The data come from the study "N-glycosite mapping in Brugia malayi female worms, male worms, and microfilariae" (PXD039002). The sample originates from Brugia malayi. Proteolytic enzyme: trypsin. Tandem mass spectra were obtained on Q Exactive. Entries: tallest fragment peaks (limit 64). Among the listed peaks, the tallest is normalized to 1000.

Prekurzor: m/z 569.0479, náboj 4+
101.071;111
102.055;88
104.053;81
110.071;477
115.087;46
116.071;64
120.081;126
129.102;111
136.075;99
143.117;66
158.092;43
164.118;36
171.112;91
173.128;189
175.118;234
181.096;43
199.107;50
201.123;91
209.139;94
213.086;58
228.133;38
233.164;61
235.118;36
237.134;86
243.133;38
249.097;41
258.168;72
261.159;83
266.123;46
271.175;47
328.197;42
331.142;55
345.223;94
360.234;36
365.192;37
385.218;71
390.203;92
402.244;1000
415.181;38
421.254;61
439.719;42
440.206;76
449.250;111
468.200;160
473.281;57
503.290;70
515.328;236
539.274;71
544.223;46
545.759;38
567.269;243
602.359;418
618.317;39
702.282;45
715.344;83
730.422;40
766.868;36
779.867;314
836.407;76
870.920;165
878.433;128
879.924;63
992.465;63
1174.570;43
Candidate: MAQHVPTLHPTSEELSLGGIR, 99%
PTMs: none; Chemical formula: C98H161N29O31S; Mass error: -0.4 ppm; Backbone bonds with an ion: 10 of 20; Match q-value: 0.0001
Assigned peaks: immonium Q = 101.071, immonium E = 102.055, immonium M = 104.053, immonium H = 110.071, int LG-CO = 143.117, y1-NH3 = 158.092, int LG = 171.112, int LS-CO = 173.128, y1 = 175.118, int PT-H2O = 181.096, int PT = 199.107, int LS = 201.123, int HV-CO = 209.139, int LGG = 228.133, int HP = 235.118, int HV = 237.134, int EL = 243.133, y5 2+ = 258.168, int QH = 266.123, y2-NH3 = 271.175, y3-NH3 = 328.197, b3 = 331.142, y3 = 345.223, int QHV = 365.192, y4-NH3 = 385.218, y4 = 402.244, int PTSE = 415.181, a4 = 440.206, int PTLH = 449.250, b4 = 468.200, y5 = 515.328, a5 = 539.274, int PTSEE = 544.223, b5 = 567.269, y6 = 602.359, b13 2+ = 715.344, b14 2+ = 779.867, b15 2+ = 836.407, b16-H2O 2+ = 870.920, b16 2+ = 879.924